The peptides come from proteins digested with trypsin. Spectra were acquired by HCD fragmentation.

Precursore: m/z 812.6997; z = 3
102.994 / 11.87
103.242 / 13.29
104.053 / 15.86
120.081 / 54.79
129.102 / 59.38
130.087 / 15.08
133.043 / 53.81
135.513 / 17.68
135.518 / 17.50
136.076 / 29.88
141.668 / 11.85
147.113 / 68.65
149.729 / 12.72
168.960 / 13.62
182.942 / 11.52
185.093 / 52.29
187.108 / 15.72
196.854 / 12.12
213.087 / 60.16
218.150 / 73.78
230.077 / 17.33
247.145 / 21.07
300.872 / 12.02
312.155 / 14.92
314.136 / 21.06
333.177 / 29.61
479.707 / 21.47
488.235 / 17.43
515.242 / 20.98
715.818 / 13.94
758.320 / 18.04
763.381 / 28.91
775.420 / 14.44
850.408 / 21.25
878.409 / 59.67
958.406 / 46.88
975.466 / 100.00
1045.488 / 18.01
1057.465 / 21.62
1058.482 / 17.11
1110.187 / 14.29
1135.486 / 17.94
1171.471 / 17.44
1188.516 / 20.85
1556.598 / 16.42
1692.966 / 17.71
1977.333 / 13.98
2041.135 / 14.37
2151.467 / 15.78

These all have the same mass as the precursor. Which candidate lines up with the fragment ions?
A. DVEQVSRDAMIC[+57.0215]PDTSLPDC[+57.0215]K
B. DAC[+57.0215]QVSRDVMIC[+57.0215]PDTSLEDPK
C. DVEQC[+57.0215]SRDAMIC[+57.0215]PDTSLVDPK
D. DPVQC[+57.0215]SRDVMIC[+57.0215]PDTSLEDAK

D, i.e. DPVQC[+57.0215]SRDVMIC[+57.0215]PDTSLEDAK.

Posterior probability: 99%
Peaks accounted for: 104.05 [M immonium]; 129.10 [y1-H2O]; 130.09 [y1-NH3]; 133.04 [C(cam) immonium]; 147.11 [y1]; 185.09 [a2]; 213.09 [b2]; 218.15 [y2]; 312.16 [b3]; 314.14 [PDT internal]; 333.18 [y3]; 479.71 [b8 2+]; 488.24 [y9 2+]; 763.38 [y7]; 878.41 [y8]; 958.41 [b8]; 975.47 [y9]; 1057.47 [b9]; 1135.49 [y10]; 1188.52 [b10]